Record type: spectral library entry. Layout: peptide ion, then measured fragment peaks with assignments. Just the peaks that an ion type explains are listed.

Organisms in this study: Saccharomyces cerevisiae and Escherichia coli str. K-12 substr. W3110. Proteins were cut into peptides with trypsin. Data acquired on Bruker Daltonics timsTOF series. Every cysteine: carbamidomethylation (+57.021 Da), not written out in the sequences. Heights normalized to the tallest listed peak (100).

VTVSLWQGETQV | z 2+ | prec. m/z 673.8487
482.297 (100) "b5-H2O"
871.463 (94) "b8"
369.217 (88) "b4-H2O"
796.422 (83) "b7-H2O"
1083.534 (68) "b10-H2O"
982.494 (56) "b9-H2O"
347.193 (55) "y3"
500.307 (47) "b5"
829.378 (45) "y7-H2O"
387.225 (41) "b4"
686.386 (41) "b6"
661.313 (38) "y6"
282.183 (38) "b3-H2O"
416.177 (38) "QGET internal"
1101.552 (38) "b10"
643.303 (33) "y6-H2O"
1029.495 (33) "y9-H2O"
644.286 (24) "y6-NH3"
428.227 (23) "LWQ internal"
Probability correct: 0.99

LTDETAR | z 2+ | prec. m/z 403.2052
591.270 (100) "y5"
692.322 (73) "y6"
476.243 (70) "y4"
347.203 (32) "y3"
246.155 (15) "y2"
631.297 (10) "b6"
346.120 (10) "TDE internal"
458.236 (7) "y4-H2O"
Probability correct: 0.99

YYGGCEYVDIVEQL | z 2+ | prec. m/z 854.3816
1107.410 (100) "b9"
730.250 (87) "b6"
1319.569 (71) "b11"
488.275 (58) "y4"
1220.499 (53) "b10"
372.178 (51) "y3-NH3"
260.160 (51) "y2"
243.136 (47) "y2-NH3"
601.362 (40) "y5"
992.385 (34) "b8"
702.258 (31) "a6"
1202.497 (30) "b10-H2O"
389.205 (30) "y3"
327.131 (28) "b2"
471.242 (27) "y4-NH3"
453.148 (25) "CEY internal"
716.378 (25) "y6"
457.233 (22) "DIVE internal"
378.166 (21) "YVD internal"
1448.593 (21) "b12"
427.252 (19) "VDIV internal"
Probability correct: 0.99

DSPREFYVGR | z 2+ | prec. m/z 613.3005
1225.593 (100) "prec"
1110.567 (28) "y9"
770.381 (10) "y6"
1006.507 (10) "y8-NH3"
895.397 (8) "b7"
1093.540 (4) "y9-NH3"
641.347 (3) "y5"
792.400 (2) "PREFYV internal"
732.336 (2) "b6"
Probability correct: 0.99